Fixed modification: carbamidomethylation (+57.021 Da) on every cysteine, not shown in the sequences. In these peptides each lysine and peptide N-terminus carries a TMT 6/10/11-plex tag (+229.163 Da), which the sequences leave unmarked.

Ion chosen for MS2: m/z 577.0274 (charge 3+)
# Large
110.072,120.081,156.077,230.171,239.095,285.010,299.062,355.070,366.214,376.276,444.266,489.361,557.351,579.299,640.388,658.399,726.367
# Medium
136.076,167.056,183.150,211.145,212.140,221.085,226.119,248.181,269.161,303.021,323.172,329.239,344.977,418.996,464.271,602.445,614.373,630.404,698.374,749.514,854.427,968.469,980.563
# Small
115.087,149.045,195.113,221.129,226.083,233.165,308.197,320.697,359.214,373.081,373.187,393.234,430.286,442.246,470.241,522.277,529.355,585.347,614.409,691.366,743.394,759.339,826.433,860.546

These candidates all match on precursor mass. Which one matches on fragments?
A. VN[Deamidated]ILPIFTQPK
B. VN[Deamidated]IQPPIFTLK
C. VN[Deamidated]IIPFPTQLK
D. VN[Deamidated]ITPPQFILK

VN[Deamidated]ITPPQFILK, labeled D. Matches (b and y ions) = 4 for A, 5 for B, 5 for C and 9 for D.

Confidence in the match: 0.99
Assignments:
* 120.081 = immonium F
* 230.171 = cleaved tag
* 323.172 = internal PPQ
* 329.239 = b1
* 373.187 = internal PQF
* 376.276 = y1
* 444.266 = b2
* 470.241 = internal PPQF
* 489.361 = y2
* 529.355 = a3
* 557.351 = b3
* 602.445 = y3
* 630.404 = a4
* 640.388 = b4-H2O
* 658.399 = b4
* 749.514 = y4
* 860.546 = y5-NH3
* 980.563 = b7